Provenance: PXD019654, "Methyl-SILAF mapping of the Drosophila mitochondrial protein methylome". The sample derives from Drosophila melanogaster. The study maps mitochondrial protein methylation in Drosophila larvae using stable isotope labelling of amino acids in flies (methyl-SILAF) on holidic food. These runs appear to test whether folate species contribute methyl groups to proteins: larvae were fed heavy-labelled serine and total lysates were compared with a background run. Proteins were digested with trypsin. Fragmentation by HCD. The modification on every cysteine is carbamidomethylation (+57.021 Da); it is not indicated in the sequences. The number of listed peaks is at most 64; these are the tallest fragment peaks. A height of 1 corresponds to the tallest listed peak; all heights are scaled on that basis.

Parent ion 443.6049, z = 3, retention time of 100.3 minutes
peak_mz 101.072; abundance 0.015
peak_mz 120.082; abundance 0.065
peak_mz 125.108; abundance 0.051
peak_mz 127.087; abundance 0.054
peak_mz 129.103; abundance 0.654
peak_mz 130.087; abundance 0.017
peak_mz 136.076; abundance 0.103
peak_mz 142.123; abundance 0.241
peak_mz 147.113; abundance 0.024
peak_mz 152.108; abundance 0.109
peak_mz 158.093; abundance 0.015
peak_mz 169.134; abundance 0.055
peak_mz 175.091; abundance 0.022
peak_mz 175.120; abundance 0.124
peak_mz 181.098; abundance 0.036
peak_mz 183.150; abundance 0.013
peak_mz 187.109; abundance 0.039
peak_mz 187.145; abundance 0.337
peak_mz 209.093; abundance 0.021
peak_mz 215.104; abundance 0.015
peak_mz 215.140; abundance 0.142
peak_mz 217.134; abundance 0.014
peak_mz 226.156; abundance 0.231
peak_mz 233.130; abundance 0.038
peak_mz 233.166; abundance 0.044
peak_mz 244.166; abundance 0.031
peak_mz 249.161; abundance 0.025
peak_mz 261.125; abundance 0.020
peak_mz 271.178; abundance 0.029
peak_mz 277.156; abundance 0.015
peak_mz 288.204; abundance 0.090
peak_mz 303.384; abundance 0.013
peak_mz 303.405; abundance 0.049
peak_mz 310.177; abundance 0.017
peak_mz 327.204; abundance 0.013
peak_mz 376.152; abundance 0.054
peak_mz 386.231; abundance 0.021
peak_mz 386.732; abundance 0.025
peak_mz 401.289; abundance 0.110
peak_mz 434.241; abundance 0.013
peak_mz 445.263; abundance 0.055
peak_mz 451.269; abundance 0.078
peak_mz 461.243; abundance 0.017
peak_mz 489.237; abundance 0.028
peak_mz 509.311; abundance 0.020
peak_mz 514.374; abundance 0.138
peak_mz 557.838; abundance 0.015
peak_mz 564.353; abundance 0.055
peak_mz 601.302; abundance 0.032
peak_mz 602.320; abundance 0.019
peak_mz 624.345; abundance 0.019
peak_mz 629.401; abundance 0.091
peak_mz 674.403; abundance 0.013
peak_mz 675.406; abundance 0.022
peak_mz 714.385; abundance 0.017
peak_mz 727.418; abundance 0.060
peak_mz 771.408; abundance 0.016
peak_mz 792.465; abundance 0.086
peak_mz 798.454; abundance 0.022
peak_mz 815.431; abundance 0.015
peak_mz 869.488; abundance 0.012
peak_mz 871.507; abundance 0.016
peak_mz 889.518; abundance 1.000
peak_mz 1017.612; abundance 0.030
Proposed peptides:
- LTPKPYDIILR	near certain, 99%
Share of listed intensity explained: 59% | Bonds covered: 9 of 10 | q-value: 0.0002 | Protein: Lysosomal Pro-X carboxypeptidase (38C.55, Q9VIM0) | Taxon: Drosophila melanogaster | Measured neutral mass: 1327.793 Da | Order not fixed by the main ion series: L1-T2
Fragment assignments: 889.518: y7, 187.145: a2, 226.156: int PK, 215.140: b2, 514.374: y4, 175.120: y1, 401.289: y3, 136.076: immonium Y, 629.401: y5, 288.204: y2, 792.465: y6, 445.263: y7++, 376.152: int PYD, 233.130: int PY-CO, 601.302: int PKPYD, 1017.612: y8, 271.178: y2-NH3, 489.237: int PYDI, 261.125: int PY, 509.311: y8++, 602.320: int PYDII, 714.385: int PKPYDI, 871.507: y7-H2O, 815.431: b7, 158.093: y1-NH3, 557.838: y9++, 327.204: int TPK